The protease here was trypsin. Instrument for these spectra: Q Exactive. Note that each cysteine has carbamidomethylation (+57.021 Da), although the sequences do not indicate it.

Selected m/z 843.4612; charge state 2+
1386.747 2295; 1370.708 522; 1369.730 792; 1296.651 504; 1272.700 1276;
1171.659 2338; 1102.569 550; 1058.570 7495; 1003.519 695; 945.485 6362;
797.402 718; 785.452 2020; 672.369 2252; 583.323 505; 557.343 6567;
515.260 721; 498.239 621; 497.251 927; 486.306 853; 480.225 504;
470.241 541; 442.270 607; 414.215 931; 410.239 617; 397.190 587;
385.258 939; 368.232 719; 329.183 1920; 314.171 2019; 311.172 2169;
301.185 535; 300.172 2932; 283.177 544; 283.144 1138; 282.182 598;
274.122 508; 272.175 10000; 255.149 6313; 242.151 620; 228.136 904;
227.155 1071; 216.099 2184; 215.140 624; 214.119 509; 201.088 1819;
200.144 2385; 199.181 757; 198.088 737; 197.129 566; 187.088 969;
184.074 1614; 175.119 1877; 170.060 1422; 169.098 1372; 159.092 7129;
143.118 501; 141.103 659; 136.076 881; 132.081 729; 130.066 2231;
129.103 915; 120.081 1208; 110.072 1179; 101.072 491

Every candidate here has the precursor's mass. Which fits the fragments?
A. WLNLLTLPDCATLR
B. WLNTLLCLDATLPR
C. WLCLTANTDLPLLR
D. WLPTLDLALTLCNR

Answer: B
Counting the matched b and y ions gives 6 for A, 15 for B, 3 for C and 3 for D.

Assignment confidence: strong, 90%
Assigned peaks:
| m/z | ion |
|---|---|
| 159.092 | immonium W |
| 175.119 | y1 |
| 197.129 | internal-TL-H2O |
| 198.088 | internal-NT-H2O |
| 215.140 | internal-TL |
| 216.099 | internal-NT |
| 228.136 | internal-LN |
| 255.149 | y2-NH3 |
| 272.175 | y2 |
| 274.122 | internal-LC |
| 300.172 | b2 |
| 311.172 | internal-LNT-H2O |
| 329.183 | internal-LNT |
| 368.232 | y3-NH3 |
| 385.258 | y3 |
| 397.190 | b3-NH3 |
| 414.215 | b3 |
| 442.270 | internal-LNTL |
| 486.306 | y4 |
| 497.251 | b4-H2O |
| 498.239 | b4-NH3 |
| 515.260 | b4 |
| 557.343 | y5 |
| 672.369 | y6 |
| 785.452 | y7 |
| 945.485 | y8 |
| 1058.570 | y9 |
| 1171.659 | y10 |
| 1272.700 | y11 |
| 1369.730 | y12-NH3 |
| 1386.747 | y12 |